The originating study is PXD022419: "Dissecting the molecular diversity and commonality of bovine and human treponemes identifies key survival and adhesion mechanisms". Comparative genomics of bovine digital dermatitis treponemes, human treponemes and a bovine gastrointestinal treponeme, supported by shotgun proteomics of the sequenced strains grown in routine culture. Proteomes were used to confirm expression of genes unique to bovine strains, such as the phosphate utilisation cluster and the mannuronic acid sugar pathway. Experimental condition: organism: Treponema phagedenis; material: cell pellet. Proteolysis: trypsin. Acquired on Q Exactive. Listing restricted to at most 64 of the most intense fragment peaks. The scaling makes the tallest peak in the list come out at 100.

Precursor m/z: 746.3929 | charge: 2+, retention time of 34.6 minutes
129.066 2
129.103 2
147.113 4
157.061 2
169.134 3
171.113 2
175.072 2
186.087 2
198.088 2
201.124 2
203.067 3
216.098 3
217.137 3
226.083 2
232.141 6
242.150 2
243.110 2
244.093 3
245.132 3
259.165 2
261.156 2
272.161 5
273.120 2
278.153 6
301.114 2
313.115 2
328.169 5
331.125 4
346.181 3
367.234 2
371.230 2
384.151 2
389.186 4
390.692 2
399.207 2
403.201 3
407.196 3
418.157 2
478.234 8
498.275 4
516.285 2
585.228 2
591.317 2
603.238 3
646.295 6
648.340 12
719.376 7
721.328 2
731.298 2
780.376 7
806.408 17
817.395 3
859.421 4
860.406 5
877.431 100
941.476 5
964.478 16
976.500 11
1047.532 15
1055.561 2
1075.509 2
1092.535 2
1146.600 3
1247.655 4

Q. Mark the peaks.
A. 232.141 -> y2+ +GR | 780.376 -> y7+ | 390.692 -> y7++ | 877.431 -> y8+ +P | 976.500 -> y9+ +V | 1047.532 -> y10+ +A | 1146.600 -> y11+ +V | 1247.655 -> y12+ +T | 245.132 -> b2+ +LM | 346.181 -> b3+ +T | 516.285 -> b5+ +VA | 859.421 -> y8-H2O+ | 860.406 -> y8-NH3+ | 328.169 -> b3-H2O+ | 498.275 -> b5-H2O+ | 217.137 -> a2+ | 171.113 -> VA internal | 201.124 -> TV internal | 244.093 -> ADG internal | 272.161 -> TVA internal | 367.234 -> VAVP internal | 371.230 -> TVAV internal | 403.201 -> MTVA internal | 646.295 -> PPQHAD internal

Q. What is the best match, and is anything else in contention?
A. LMTVAVPPQHADGR
Match confidence: secure
Likely also present: SDQSGQQGDQNQSASAGLAEMK (3+), giving 147.113 -> y1+ | 203.067 -> b2+ | 278.153 -> y2+ | 331.125 -> b3+ | 407.196 -> y3+ | 418.157 -> b4+ | 478.234 -> y4+ | 591.317 -> y5+ | 603.238 -> b6+ | 648.340 -> y6+ | 719.376 -> y7+ | 731.298 -> b7+ | 806.408 -> y8+ | 964.478 -> y10+ | 1092.535 -> y11+